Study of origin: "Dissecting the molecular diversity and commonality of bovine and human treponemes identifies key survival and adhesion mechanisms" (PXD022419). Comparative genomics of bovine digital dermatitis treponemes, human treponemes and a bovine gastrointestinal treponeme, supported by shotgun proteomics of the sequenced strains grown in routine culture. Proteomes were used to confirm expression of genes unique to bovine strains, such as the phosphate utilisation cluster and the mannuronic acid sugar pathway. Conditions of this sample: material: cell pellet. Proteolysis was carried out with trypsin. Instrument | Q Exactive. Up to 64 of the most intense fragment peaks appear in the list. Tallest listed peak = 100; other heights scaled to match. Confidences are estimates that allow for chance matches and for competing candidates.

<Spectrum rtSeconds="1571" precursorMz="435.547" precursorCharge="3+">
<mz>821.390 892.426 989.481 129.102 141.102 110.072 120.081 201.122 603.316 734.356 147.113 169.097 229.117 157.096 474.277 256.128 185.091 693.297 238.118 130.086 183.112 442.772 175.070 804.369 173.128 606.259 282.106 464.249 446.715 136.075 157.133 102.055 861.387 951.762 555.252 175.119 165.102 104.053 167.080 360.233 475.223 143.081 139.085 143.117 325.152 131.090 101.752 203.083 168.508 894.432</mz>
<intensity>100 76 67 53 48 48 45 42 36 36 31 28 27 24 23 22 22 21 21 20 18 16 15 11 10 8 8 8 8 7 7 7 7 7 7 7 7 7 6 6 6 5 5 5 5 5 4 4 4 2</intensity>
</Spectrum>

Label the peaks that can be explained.
y1 +K 147.113
y3 +GR 360.233
y4 +N 474.277
y5 +E 603.316
y6 +M 734.356
y7 +S 821.390
y8 +A 892.426
y8++ 446.715
y9 +P 989.481
b2 +ID 229.117
y1-H2O 129.102
y1-NH3 130.086
y7-NH3 804.369
a2 201.122
int(PA-CO) 141.102
int(SP-CO) 157.096
int(SP-H2O) 167.080
int(PA) 169.097
int(SP) 185.091
int(SPA-H2O) 238.118
int(SPA) 256.128
immonium E 102.055
immonium M 104.053
y1-NH3 iso1 131.090

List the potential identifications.
IDSPASMENGRK
Confidence: 0.99